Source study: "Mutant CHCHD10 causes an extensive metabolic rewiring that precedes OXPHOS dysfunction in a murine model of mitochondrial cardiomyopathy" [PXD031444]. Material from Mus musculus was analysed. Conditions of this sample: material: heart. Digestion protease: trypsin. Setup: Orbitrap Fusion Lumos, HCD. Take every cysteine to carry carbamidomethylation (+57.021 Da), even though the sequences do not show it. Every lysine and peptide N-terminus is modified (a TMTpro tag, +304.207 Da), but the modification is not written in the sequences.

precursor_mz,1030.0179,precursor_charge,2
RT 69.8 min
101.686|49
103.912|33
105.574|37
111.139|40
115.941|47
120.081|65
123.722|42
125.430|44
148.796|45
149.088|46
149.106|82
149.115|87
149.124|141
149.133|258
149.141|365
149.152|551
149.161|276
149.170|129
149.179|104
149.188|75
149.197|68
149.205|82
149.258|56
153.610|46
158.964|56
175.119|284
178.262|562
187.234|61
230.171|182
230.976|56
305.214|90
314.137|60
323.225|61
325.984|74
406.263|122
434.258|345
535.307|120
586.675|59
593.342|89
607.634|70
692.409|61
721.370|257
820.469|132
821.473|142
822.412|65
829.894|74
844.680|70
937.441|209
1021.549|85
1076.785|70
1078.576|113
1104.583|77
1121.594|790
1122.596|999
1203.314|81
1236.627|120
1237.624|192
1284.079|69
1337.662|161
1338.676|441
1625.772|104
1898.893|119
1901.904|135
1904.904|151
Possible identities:
1) ETADTDTAEQVIASFR at M+1 (confidence 0.90)
Calculated mass: 2057.0238 Da
Cleavages seen: 9 of 15
Protein: Alpha-actinin-2 (Actn2, Q9JI91)
Species: Mus musculus
Fragment ions:
120.081 imm F
175.119 y1+
305.214 tag ion
406.263 a1+
434.258 b1+
535.307 b2+
593.342 y5+
692.409 y6+
721.370 b4+
820.469 y7+
821.473 y7+ 13C
822.412 b5+
937.441 b6+
1104.583 y10-NH3+
1121.594 y10+
1122.596 y10+ 13C
1236.627 y11+
1237.624 y11+ 13C
1337.662 y12+
1338.676 y12+ 13C